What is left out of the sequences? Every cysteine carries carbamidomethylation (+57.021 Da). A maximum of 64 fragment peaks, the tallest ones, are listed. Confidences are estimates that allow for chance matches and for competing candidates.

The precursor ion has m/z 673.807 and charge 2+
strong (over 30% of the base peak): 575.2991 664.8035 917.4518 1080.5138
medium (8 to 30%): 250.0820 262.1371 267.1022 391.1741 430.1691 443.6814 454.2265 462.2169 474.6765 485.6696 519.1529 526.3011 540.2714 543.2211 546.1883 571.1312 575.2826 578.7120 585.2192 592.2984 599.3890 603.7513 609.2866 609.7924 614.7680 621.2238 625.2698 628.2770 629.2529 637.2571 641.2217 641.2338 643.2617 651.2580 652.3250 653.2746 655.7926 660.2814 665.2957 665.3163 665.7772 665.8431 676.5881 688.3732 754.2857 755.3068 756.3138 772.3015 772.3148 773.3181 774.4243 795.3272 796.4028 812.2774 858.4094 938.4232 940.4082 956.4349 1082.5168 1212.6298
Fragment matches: 664.8035: prec-H2O++; 1080.5138: y9; 917.4518: y8; 575.2991: y5; 462.2169: y4; 262.1371: y2; 430.1691: b3; 267.1022: b2; 688.3732: y6; 956.4349: b8; 391.1741: y3; 609.2866: y10++; 665.2957: prec-NH3++; 938.4232: b8-H2O; 641.2338: b5-H2O; 772.3148: b6
Peptide: EHYDNLLAEDK [99%]
PTMs: none; Matched intensity: 42%; Cleavages seen: 8 of 10; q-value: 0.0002; Order not shown by the fragments: D4-N5, D10-K11

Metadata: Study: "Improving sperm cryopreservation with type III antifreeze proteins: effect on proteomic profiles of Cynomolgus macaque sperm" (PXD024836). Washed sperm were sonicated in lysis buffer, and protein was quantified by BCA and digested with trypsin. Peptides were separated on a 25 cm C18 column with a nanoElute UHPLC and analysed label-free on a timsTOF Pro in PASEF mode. Experimental condition: organism: Macaca fascicularis; material: sperm. Digestion of the proteins employed trypsin. Which instrument? timsTOF Pro.